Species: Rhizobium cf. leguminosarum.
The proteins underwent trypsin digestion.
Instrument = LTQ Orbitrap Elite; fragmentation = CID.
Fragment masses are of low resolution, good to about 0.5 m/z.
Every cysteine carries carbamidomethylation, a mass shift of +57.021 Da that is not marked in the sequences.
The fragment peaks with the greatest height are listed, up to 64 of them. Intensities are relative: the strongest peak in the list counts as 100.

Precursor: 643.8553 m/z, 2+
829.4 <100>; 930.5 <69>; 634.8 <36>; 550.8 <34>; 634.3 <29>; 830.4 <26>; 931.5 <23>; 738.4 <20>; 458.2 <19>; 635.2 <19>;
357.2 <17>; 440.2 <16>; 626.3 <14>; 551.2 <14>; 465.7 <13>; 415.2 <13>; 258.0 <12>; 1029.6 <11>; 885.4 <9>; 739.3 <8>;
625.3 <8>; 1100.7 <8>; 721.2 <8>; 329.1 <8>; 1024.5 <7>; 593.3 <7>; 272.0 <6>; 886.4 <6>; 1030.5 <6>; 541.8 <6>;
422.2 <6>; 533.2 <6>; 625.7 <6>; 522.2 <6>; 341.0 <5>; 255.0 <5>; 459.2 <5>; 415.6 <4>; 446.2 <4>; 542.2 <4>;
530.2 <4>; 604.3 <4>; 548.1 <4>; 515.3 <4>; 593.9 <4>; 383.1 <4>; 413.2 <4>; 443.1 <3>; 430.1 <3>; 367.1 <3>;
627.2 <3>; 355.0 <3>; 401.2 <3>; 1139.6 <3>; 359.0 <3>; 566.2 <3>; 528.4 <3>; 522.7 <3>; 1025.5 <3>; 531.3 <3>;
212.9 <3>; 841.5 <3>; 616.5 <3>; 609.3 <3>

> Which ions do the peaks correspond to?
y4 446.2, y5 +S 533.2, y6 +A 604.3, y8 +PQ 829.4, y8²⁺ 415.2, y9 +T 930.5, y9²⁺ 465.7, y10 +V 1029.6, y11 +A 1100.7, y11²⁺ 550.8, b3 +SVA 258.0, b4 +V 357.2, b5 +T 458.2, b9 841.5, b5-H2O 440.2, a4 329.1, precursor-H2O²⁺ 634.8, b5+i 459.2, y8+i 830.4, y9+i 931.5, y10+i 1030.5

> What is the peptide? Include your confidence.
SVAVTPQASGTIR
Est. probability: 99%
Lower-ranked matches: none in contention

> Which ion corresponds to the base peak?
The signal at m/z 829.4 corresponds to y8, namely the last 8 residues (PQASGTIR), charge 1+.

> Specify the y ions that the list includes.
y4, y5, y6, y8, y9, y10 and y11.